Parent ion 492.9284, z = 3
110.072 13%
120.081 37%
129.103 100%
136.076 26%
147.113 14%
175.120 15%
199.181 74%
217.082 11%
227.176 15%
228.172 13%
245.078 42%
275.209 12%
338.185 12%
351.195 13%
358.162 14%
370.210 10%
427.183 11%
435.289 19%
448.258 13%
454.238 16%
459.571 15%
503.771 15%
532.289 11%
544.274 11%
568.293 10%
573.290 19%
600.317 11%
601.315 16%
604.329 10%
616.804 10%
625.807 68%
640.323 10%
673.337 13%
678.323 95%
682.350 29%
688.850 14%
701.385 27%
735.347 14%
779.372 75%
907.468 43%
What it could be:
1) IIDEVKTPQDRY: weak
2) LIDEVKTPQDRY: weak
The sequence fits with Ile and with Leu.
Peak labels under the best match:
136.076 → Imm-Y
199.181 → a2
217.082 → internal-DE-CO
227.176 → b2
228.172 → internal-VK
245.078 → internal-DE
338.185 → y2
358.162 → internal-IDE
454.238 → y7^2
503.771 → y8^2
568.293 → y9^2
616.804 → y10-H2O^2
625.807 → y10^2
678.323 → y5
682.350 → y11^2
779.372 → y6
907.468 → y7

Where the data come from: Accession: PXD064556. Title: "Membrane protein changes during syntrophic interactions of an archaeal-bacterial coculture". Species listed for the study: Nitratidesulfovibrio vulgaris str. Hildenborough and Methanococcus maripaludis S2. Sample conditions: material: whole cells; medium: CCMA medium, anaerobic, 37 °C; time: stationary phase. Cleavage enzyme: trypsin. Setup: Orbitrap Exploris 480, HCD.